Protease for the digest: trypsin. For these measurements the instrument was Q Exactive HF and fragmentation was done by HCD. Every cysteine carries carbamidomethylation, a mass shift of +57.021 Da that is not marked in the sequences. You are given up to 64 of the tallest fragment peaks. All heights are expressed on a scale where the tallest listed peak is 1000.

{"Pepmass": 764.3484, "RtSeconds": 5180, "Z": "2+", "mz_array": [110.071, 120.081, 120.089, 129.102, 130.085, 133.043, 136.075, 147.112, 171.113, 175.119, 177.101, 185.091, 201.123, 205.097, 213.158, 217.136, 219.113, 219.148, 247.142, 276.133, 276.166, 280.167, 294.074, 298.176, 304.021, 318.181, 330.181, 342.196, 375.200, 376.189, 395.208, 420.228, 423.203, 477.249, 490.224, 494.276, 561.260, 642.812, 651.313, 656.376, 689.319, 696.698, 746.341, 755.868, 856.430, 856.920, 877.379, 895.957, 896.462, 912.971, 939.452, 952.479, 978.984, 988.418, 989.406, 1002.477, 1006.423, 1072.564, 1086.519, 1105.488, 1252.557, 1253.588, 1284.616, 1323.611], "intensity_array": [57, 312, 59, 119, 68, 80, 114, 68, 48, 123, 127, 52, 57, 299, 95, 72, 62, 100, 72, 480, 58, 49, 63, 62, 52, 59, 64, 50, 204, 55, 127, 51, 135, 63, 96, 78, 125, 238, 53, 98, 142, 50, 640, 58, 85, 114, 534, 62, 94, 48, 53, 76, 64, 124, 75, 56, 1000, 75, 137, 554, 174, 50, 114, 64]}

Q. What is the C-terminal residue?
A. Arginine (R)

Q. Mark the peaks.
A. 175.119 y1, 375.200 y3, 490.224 y4, 561.260 y5, 689.319 y6, 746.341 y7, 877.379 y8, 1006.423 y9, 1105.488 y10, 1252.557 y11, 1323.611 y12, 205.097 b2, 276.133 b3, 423.203 b4, 651.313 b6, 988.418 y9-18, 989.406 y9-17, 177.101 a2, 395.208 a4, 219.113 int(FA), 219.148 int(FV-28), 247.142 int(FV), 318.181 int(AFV), 120.081 F immonium

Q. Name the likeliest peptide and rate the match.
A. GFAFVEMGQADAER (confidence 99%)

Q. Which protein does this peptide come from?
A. RNA-binding protein (JAZ07_10870, A0A9E4KDN9, Candidatus Thiodiazotropha), residues 44 to 57.

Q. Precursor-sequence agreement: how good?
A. A theoretical m/z of 764.3485 puts the error at -0.1 ppm.

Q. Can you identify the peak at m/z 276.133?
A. Peak m/z 276.133 -> b3: the first 3 residues (GFA), charge 1+.